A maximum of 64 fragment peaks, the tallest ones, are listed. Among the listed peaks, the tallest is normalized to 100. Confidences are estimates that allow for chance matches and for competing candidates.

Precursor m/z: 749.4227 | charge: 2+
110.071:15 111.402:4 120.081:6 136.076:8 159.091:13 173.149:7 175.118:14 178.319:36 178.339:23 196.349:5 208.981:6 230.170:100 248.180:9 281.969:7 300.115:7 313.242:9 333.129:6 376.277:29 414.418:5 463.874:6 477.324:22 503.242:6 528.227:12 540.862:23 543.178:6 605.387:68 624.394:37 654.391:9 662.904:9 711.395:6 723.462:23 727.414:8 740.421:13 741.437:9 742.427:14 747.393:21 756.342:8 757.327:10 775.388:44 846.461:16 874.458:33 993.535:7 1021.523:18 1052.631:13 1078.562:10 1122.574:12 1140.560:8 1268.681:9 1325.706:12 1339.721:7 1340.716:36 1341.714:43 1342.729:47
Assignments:
120.08 Imm-F
230.17 whole tag
376.28 y1
477.32 y2
540.86 y5^2+
605.39 y6^2+
624.39 y3
654.39 y7-NH3^2+
662.90 y7^2+
723.46 y4
740.42 prec-H2O^2+
747.39 a4
775.39 b4
846.46 a5
874.46 b5
993.54 a6
1021.52 b6
1122.57 b7
Proposed sequence: [Acetyl]-MDEK[TMT6plex]VFTK[TMT6plex]
Estimated probability: 0.99
Modified residues: acetylation on the N-terminus, a TMT 6/10/11-plex tag on K4 and a TMT 6/10/11-plex tag on K8
Chemical formula: C62[13C]8H114N12[15N]2O19S
Bond coverage: 7 of 7
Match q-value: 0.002
Protein's organism: Homo sapiens
Measured neutral mass: 1496.831 Da

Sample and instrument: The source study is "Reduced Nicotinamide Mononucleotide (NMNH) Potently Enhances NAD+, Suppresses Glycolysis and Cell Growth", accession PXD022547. The biological source of the sample is Homo sapiens. Conditions of this sample: material: cultured cells. Digestion enzyme: trypsin. The fragmentation method was HCD, and the measurements were made on Orbitrap Fusion Lumos.